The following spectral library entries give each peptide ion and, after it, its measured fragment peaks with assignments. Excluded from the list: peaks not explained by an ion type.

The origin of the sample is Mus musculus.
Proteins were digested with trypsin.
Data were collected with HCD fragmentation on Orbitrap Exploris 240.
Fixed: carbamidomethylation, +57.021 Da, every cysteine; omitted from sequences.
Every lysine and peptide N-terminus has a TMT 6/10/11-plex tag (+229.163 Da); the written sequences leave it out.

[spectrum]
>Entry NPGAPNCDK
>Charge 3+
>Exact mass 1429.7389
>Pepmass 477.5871
#Mass;INTENSITY (%);Ion
133.043;10;immonium C(cam)
230.170;88;intact tag
344.213;75;b1
376.275;100;y1
423.204;13;y5-17^2+
431.718;10;y5^2+
491.302;39;y2
498.287;81;b3
541.329;57;a4
569.324;88;b4
651.333;39;y3
748.349;27;y4-17
765.375;30;y4
845.398;8;y5-17
Certainty: almost certain

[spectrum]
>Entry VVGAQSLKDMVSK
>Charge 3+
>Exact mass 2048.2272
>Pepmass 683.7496
#Mass;INTENSITY (%);Ion
230.169;100;intact tag
301.243;20;a1
329.238;33;b1
376.275;40;y1
428.307;13;b2
463.308;26;y2
485.328;7;b3
556.366;10;b4
562.377;7;y3
678.080;8;prec-17^3+
678.916;29;b9^2+
693.417;22;y4
771.457;5;b6
793.972;6;b11^2+
808.443;17;y5
811.471;16;y11^2+
861.005;27;y12^2+
Certainty: almost certain